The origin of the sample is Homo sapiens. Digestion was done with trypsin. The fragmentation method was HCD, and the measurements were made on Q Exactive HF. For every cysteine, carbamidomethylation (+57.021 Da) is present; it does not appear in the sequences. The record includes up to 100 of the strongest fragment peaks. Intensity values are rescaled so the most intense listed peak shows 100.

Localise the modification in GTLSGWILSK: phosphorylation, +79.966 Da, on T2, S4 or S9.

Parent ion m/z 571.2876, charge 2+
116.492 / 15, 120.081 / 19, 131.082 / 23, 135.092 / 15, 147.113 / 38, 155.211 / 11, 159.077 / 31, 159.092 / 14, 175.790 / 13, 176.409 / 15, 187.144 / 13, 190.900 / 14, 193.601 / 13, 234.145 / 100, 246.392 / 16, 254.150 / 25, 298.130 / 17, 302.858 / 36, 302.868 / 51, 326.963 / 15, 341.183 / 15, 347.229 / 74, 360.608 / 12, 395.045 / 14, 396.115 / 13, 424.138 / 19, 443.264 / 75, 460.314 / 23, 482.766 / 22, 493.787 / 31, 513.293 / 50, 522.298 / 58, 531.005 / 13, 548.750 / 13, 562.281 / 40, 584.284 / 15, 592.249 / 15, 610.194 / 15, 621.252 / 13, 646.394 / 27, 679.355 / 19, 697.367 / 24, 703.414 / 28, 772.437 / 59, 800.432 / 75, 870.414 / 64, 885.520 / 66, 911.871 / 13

The fragment evidence, b2 at 159.077 and y7 at 870.414, agrees with S4 but not with T2. Take y2 at 234.145, y3 at 347.229 and y6 at 703.414: this evidence fits S4 and not S9. The site of modification is S4; the peptide is GTLS[Phospho]GWILSK.

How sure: 0.99
Assignments:
- y1, 147.11
- y2, 234.15
- y3, 347.23
- y4, 460.31
- y5, 646.39
- y6, 703.41
- y7, 870.41
- b2, 159.08
- y7-H3PO4, 772.44
- y8-H3PO4, 885.52
- y8-H3PO4(2+), 443.26
- y9-H3PO4(2+), 493.79
- b3-H2O, 254.15
- b4-H3PO4, 341.18
- b6-H3PO4, 584.28
- b7-H3PO4, 697.37
- a2, 131.08
- precursor-H3PO4(2+), 522.30
- precursor-H2O(2+), 562.28
- immonium W, 159.09